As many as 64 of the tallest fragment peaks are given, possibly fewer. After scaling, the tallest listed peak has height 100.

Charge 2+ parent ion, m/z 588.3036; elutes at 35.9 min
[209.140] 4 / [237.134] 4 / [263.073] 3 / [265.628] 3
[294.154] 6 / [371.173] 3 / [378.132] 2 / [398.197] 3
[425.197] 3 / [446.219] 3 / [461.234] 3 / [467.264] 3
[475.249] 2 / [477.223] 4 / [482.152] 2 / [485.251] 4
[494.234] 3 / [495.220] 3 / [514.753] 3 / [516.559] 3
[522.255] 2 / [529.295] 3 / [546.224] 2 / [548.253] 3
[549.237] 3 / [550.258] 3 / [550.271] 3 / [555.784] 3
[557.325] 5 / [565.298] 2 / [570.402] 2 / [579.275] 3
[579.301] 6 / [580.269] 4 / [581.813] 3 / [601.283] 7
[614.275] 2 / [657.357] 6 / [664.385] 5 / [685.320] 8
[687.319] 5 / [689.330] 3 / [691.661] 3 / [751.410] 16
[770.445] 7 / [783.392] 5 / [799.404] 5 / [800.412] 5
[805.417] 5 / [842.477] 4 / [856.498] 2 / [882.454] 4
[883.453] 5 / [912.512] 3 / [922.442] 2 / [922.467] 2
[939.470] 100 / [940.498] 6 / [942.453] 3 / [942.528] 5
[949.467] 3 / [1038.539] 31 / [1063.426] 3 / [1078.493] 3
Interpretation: HVGMSIQTFR
Confidence: 99%
Other possibilities: none
Modified residues: none
Chemical formula: C51H82N16O14S
Precursor mass error: +0.8 ppm
Explained intensity: 50%
Cleavages seen: 5 of 9
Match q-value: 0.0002
Peptide ends: one end was not made by the enzyme
What each peak is:
[209.140] 4 <a2> / [237.134] 4 <b2> / [263.073] 3 <unknown> / [265.628] 3 <unknown>
[294.154] 6 <b3> / [371.173] 3 <unknown> / [378.132] 2 <unknown> / [398.197] 3 <unknown>
[425.197] 3 <b4> / [446.219] 3 <unknown> / [461.234] 3 <y8-H2O++> / [467.264] 3 <unknown>
[475.249] 2 <unknown> / [477.223] 4 <unknown> / [482.152] 2 <unknown> / [485.251] 4 <unknown>
[494.234] 3 <unknown> / [495.220] 3 <unknown> / [514.753] 3 <unknown> / [516.559] 3 <unknown>
[522.255] 2 <unknown> / [529.295] 3 <unknown> / [546.224] 2 <unknown> / [548.253] 3 <unknown>
[549.237] 3 <unknown> / [550.258] 3 <unknown> / [550.271] 3 <unknown> / [555.784] 3 <unknown>
[557.325] 5 <unknown> / [565.298] 2 <unknown> / [570.402] 2 <unknown> / [579.275] 3 <unknown>
[579.301] 6 <precursor-H2O++> / [580.269] 4 <unknown> / [581.813] 3 <unknown> / [601.283] 7 <unknown>
[614.275] 2 <unknown> / [657.357] 6 <unknown> / [664.385] 5 <y5> / [685.320] 8 <unknown>
[687.319] 5 <unknown> / [689.330] 3 <unknown> / [691.661] 3 <unknown> / [751.410] 16 <y6>
[770.445] 7 <unknown> / [783.392] 5 <unknown> / [799.404] 5 <unknown> / [800.412] 5 <unknown>
[805.417] 5 <unknown> / [842.477] 4 <unknown> / [856.498] 2 <unknown> / [882.454] 4 <y7>
[883.453] 5 <unknown> / [912.512] 3 <unknown> / [922.442] 2 <y8-NH3> / [922.467] 2 <unknown>
[939.470] 100 <y8> / [940.498] 6 <unknown> / [942.453] 3 <unknown> / [942.528] 5 <unknown>
[949.467] 3 <unknown> / [1038.539] 31 <y9> / [1063.426] 3 <unknown> / [1078.493] 3 <unknown>

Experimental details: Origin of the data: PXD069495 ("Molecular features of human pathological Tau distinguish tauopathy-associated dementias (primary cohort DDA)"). The specimen is from Homo sapiens. Sample conditions: material: cerebral cortex; clinical group: chronic traumatic encephalopathy; extract: sarkosyl-insoluble fraction. Protein digestion was performed with trypsin. The mass spectrometer was timsTOF Pro.